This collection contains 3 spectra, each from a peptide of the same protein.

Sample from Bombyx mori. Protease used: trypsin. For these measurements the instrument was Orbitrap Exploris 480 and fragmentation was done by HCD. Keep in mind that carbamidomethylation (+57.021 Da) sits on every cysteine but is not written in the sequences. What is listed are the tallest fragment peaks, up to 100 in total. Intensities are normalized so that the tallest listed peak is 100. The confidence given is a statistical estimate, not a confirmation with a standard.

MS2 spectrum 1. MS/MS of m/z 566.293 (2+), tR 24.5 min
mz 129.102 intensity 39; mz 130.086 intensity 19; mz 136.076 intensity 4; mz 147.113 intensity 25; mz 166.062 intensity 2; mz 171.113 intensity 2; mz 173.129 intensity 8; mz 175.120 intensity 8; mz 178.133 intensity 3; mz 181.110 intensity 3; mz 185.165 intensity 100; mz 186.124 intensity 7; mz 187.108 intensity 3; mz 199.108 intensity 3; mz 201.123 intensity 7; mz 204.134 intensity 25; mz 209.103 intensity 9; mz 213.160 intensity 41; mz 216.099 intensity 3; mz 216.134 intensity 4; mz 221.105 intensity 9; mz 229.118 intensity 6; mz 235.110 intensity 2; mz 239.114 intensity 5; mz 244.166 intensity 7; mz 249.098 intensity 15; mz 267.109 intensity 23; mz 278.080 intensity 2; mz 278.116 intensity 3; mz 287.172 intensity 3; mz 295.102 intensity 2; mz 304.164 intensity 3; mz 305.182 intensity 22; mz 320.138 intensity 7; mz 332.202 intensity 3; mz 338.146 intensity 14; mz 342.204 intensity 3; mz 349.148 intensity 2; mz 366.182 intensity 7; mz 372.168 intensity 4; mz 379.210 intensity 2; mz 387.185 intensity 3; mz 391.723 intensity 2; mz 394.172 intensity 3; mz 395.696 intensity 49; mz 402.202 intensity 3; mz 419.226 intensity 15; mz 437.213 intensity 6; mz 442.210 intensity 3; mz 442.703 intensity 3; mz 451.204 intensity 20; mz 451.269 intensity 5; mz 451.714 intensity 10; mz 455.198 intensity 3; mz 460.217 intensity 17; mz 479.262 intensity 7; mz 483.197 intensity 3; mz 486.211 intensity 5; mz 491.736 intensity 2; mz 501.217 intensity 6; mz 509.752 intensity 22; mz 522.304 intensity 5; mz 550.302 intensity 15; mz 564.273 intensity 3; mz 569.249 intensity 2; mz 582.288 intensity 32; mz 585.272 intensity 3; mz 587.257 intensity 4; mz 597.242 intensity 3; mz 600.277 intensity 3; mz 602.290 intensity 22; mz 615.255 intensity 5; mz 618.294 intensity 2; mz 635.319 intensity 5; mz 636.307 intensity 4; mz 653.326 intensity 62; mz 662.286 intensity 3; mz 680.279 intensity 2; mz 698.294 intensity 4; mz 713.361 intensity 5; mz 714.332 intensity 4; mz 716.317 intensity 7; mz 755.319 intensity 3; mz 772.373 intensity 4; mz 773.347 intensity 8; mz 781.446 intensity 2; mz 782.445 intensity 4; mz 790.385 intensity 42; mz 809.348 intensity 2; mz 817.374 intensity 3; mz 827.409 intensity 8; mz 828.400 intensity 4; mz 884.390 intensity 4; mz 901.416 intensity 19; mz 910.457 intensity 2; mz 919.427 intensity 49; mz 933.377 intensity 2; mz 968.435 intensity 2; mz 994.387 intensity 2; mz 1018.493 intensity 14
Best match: IVEHAYNTGK
Match probability: 0.99
Ion assignments:
129.102	y1-H2O
130.086	y1-NH3
136.076	Y immonium
147.113	y1
181.110	HA-CO internal
185.165	a2
186.124	y2-H2O
187.108	y2-NH3
201.123	VE-CO internal
204.134	y2
209.103	HA internal
213.160	b2
216.099	NT internal
229.118	VE internal
235.110	AY internal
239.114	EH-CO internal
249.098	EH-H2O internal
267.109	EH internal
278.116	YN internal
287.172	y3-H2O
305.182	y3
320.138	EHA-H2O internal
338.146	EHA internal
342.204	b3
349.148	AYN internal
372.168	HAY internal
387.185	y7-NH3²⁺
395.696	y7²⁺
402.202	y4-NH3
419.226	y4
437.213	VEHA internal
451.269	a4
460.217	y8²⁺
479.262	b4
486.211	HAYN internal
509.752	y9²⁺
522.304	a5
550.302	b5
564.273	y5-H2O
582.288	y5
635.319	y6-H2O
653.326	y6
713.361	b6
772.373	y7-H2O
790.385	y7
827.409	b7
901.416	y8-H2O
919.427	y8
1018.493	y9

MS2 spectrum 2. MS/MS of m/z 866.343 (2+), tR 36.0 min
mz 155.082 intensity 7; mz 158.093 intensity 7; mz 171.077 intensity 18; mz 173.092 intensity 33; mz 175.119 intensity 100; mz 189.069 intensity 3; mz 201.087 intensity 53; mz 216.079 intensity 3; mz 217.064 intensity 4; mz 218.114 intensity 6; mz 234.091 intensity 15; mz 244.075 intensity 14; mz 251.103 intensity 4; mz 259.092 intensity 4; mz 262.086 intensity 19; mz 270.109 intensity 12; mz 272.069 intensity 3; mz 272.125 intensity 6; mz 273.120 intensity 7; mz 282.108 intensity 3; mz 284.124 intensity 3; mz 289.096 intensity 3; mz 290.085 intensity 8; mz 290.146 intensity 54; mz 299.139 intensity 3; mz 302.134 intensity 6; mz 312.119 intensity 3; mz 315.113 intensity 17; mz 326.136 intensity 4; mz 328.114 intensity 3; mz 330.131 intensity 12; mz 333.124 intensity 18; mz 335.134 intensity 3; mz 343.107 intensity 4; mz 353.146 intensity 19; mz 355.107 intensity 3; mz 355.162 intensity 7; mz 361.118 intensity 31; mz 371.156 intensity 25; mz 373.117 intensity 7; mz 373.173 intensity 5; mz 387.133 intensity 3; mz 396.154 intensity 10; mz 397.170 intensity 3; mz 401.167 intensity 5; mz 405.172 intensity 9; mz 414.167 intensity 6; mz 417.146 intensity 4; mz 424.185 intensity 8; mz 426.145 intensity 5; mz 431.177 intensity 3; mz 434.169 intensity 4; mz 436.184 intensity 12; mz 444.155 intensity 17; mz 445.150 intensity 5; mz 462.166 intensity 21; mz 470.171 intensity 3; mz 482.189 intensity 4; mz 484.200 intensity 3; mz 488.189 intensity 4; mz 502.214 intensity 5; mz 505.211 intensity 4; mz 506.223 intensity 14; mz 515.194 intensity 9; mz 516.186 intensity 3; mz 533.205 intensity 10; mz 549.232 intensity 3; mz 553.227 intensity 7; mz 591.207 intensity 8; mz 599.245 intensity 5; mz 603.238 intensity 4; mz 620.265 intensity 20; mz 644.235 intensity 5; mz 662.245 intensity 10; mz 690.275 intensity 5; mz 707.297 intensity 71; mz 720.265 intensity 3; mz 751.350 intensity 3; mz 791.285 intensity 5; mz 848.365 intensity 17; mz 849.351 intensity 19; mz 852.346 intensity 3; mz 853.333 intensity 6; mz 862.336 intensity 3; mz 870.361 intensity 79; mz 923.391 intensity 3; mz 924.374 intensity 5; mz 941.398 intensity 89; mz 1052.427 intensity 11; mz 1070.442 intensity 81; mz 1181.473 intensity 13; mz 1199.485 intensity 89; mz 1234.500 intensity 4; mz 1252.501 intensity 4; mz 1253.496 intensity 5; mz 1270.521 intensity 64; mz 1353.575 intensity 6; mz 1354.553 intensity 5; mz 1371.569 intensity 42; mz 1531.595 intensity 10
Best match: AECTAEEAYSNTDDR
Match probability: 0.99
Ion assignments:
158.093	y1-NH3
173.092	a2
175.119	y1
201.087	b2
234.091	CT-CO internal
244.075	CT-H2O internal
251.103	YS internal
259.092	EE internal
262.086	CT internal
273.120	y2-NH3
284.124	TAE-H2O internal
290.146	y2
302.134	TAE internal
312.119	AEE-H2O internal
330.131	AEE internal
333.124	a3
343.107	b3-H2O
361.118	b3
401.167	AEEA internal
405.172	y3
431.177	TAEE internal
434.169	a4
436.184	AYSN internal
444.155	b4-H2O
462.166	b4
505.211	a5
506.223	y4
515.194	b5-H2O
533.205	b5
603.238	y5-NH3
620.265	y5
644.235	b6-H2O
662.245	b6
690.275	y6-NH3
707.297	y6
791.285	b7
852.346	y7-H2O
853.333	y7-NH3
870.361	y7
923.391	y8-H2O
924.374	y8-NH3
941.398	y8
1052.427	y9-H2O
1070.442	y9
1181.473	y10-H2O
1199.485	y10
1252.501	y11-H2O
1253.496	y11-NH3
1270.521	y11
1354.553	y12-NH3
1371.569	y12
1531.595	y13

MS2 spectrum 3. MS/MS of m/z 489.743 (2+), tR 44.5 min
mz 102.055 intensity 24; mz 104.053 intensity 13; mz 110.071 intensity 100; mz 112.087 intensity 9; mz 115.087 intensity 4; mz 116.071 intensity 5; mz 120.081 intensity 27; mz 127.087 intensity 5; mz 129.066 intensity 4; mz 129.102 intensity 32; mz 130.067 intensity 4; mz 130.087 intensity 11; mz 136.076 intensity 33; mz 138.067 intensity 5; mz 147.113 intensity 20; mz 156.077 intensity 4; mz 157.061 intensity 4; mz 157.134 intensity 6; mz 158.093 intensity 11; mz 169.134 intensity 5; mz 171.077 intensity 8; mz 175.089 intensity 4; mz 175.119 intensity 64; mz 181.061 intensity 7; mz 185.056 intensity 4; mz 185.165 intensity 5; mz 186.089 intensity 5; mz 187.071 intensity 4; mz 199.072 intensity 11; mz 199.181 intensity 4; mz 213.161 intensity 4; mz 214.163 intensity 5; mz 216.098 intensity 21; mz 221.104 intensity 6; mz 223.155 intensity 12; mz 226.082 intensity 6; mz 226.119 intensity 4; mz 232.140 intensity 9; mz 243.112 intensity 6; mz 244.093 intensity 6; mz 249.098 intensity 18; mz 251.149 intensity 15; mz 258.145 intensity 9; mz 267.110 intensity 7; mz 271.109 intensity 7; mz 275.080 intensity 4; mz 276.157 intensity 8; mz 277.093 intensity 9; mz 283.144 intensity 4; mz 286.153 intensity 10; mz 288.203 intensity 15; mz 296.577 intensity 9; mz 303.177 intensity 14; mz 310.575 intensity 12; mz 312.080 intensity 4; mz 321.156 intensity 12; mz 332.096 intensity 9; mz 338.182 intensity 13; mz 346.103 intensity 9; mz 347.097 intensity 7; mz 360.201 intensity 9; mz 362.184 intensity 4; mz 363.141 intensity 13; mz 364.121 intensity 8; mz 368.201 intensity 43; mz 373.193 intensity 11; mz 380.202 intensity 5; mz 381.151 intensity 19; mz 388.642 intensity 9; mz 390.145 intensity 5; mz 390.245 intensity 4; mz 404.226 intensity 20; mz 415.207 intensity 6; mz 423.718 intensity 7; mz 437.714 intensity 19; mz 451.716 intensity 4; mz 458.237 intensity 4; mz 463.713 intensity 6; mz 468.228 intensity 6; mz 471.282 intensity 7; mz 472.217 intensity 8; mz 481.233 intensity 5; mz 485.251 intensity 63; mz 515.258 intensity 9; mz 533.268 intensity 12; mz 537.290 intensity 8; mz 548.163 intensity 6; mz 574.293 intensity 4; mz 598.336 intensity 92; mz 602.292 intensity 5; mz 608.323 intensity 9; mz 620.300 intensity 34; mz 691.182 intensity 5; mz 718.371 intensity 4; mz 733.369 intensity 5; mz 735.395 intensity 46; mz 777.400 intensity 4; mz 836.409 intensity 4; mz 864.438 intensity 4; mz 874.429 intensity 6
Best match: NEHLFYR
Match probability: 0.99
Ion assignments:
102.055	E immonium
110.071	H immonium
112.087	R-NH3 immonium
120.081	F immonium
136.076	Y immonium
158.093	y1-NH3
175.119	y1
216.098	a2
223.155	HL-CO internal
226.082	b2-H2O
244.093	b2
249.098	EH-H2O internal
251.149	HL internal
267.110	EH internal
321.156	b5²⁺
338.182	y2
363.141	b3-H2O
364.121	b3-NH3
368.201	y5²⁺
381.151	b3
423.718	y6-H2O²⁺
468.228	y3-NH3
481.233	precursor-NH3²⁺
485.251	y3
598.336	y4
718.371	y5-NH3
735.395	y5
864.438	y6

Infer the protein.
Malic enzyme (100101182, A0A8R2GBT1).

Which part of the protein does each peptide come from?
NEHLFYR (156-162), AECTAEEAYSNTDDR (489-503), IVEHAYNTGK (593-602).

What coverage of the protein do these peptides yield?
They cover 5% of the protein, 32 of its 645 residues.